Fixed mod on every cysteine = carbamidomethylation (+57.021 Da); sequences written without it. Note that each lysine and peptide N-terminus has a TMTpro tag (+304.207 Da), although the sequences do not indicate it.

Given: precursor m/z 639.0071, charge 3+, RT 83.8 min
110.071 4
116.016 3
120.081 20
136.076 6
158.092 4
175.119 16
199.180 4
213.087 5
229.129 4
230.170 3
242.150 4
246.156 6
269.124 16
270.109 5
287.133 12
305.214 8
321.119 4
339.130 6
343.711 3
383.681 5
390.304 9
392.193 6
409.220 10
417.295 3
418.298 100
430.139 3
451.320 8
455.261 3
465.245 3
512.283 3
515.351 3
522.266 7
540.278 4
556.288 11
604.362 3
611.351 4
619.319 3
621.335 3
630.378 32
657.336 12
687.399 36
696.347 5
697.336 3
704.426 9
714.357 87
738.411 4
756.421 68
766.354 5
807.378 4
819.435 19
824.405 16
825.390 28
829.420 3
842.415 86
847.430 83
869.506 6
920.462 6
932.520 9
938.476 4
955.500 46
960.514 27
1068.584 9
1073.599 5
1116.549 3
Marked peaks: y1 = 175.119, y2 = 246.156, y3 = 409.220, y4 = 556.288, y5 = 657.336, y6 = 714.357, y7 = 842.415, y8 = 955.500, y9 = 1068.584, b1 = 418.298, b2 = 515.351, b3 = 630.378, b4 = 687.399, b5 = 847.430, b6 = 960.514, b7 = 1073.599, y1-NH3 = 158.092, y2-NH3 = 229.129, y3-NH3 = 392.193, y6-H2O = 696.347, y6-NH3 = 697.336, y7-H2O = 824.405, y7-NH3 = 825.390, y8-NH3 = 938.476, b5-H2O = 829.420, a1 = 390.304, a5 = 819.435, a6 = 932.520, PD internal = 213.087, LQ internal = 242.150, QGT-H2O internal = 269.124, PDG internal = 270.109, QGT internal = 287.133, PDGC internal = 430.139, imm. F = 120.081, imm. Y = 136.076, tag ion = 305.214
Best candidate: LPDGCLLQGTFYAR
Estimated probability: 0.99
Alternative assignments: none close
Formula: C80[13C]7H136N20[15N]2O24S | Theoretical neutral mass: 1913.9994 Da | Bonds covered: 13 of 13 | From protein: UBX domain protein 6 (Ubxn6, A0A0G2K012) | Observed mass: 1913.999 Da | Order not fixed by the main ion series: none

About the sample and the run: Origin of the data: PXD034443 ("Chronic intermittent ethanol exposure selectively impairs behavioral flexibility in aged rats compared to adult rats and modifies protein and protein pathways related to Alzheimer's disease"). The sample was prepared from Rattus norvegicus. The sample: material: hippocampus; time: aged (70 weeks old at start); tmt mix: ethanol gavage and water gavage rats; fraction: 10. Protease used: trypsin. For these measurements the instrument was Q Exactive HF.